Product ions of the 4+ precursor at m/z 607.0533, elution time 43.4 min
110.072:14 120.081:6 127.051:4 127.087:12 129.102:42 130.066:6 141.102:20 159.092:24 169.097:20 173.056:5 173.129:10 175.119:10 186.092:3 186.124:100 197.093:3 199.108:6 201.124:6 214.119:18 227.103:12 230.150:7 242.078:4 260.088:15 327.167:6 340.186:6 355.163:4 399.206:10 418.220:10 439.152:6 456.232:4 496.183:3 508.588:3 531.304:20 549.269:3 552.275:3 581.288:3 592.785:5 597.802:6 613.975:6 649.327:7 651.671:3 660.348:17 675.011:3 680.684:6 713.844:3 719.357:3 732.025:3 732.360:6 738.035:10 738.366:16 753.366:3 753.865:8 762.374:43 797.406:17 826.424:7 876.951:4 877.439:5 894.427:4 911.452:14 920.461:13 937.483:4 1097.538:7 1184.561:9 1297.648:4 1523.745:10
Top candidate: NVGDSLSTKPELSWNHELGWR [weak, 50%]; alternatively NVGDSISTKPELSWNHELGWR [weak, 50%]
Precursor neutral mass: 2424.184 Da
Fragment matches for the first candidate:
a2	186.124
y12(2+)	762.374
W immonium	159.092
y4	531.304
b2	214.119
y6	797.406
y5	660.348
y19(3+) 13C	738.366
int(GDS)	260.088
H immonium	110.072
y7	911.452
y15(2+)	920.461
int(PE)	227.103
int(SL-CO)	173.129
y1	175.119
y3	418.220
y19(3+)	738.035
y12	1523.745
y6(2+)	399.206
y9	1184.561
y12-NH3(2+)	753.865
y10(2+)	649.327
int(TK)	230.150
y8	1097.538
y13(2+)	826.424
y17(3+)	680.684
int(PEL)	340.186
int(SL)	201.124
y15(3+)	613.975
int(PE-CO)	199.108
int(GD)	173.056
y9(2+)	592.785
int(GDS-H2O)	242.078
y14(2+)	876.951
y7(2+)	456.232
y10	1297.648
y7-NH3	894.427
y12(3+)	508.588
y12-H2O(2+)	753.366
y16(3+)	651.671
y11(2+)	713.844
y8(2+)	549.269
b2-NH3	197.093

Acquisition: Proteolytic enzyme: trypsin. Peptides were fragmented with HCD and the spectra were recorded on Q Exactive.